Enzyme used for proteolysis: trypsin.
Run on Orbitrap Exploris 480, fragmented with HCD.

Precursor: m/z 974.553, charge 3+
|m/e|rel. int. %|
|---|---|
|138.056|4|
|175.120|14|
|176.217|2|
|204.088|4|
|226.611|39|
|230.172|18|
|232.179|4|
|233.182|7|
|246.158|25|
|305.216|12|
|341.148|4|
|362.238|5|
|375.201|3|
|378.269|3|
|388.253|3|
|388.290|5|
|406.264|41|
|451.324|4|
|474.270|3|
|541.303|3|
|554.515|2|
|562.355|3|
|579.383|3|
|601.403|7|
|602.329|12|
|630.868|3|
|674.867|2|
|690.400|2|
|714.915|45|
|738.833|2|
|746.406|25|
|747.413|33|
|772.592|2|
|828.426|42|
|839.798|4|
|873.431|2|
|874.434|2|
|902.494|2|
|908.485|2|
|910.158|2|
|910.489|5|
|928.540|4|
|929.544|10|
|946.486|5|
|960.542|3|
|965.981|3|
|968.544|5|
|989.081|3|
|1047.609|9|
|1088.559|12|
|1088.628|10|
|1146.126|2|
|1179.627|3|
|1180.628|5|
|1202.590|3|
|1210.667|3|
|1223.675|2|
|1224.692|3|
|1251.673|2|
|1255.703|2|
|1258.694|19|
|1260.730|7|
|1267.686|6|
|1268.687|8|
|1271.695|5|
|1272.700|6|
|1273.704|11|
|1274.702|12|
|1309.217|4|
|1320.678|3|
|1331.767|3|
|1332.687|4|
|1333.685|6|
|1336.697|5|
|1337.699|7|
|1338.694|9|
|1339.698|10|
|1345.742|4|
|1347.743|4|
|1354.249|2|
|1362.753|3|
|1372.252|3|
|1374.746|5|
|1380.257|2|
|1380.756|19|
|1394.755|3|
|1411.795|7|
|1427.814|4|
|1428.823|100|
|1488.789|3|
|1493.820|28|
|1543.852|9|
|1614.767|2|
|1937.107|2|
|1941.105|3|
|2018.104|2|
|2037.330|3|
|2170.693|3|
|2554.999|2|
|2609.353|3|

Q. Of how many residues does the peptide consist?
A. It contains 18 residues.

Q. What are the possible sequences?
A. (+304.21)-TPQDAEK(+304.21)DPAK(+304.21)PEQVEAR (99%)

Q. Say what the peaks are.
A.
- y1, 175.120
- y2, 246.158
- cleaved tag, 305.216
- internal-PQD, 341.148
- y3, 375.201
- a1, 378.269
- b1, 406.264
- y4, 474.270
- internal-EK(+304.21), 562.355
- internal-PAK(+304.21), 601.403
- y5, 602.329
- y8^2, 630.868
- y10^2, 714.915
- b4, 746.406
- b8^2, 747.413
- y7, 828.426
- b6, 946.486
- precursor-18^3, 968.544
- b11^2, 1047.609
- y14^2, 1088.628
- y15^2, 1146.126
- b14^2, 1224.692
- y17^2, 1258.694
- y8, 1260.730
- y9, 1331.767
- y10-17, 1411.795
- y10, 1428.823
- b8, 1493.820
- y11, 1543.852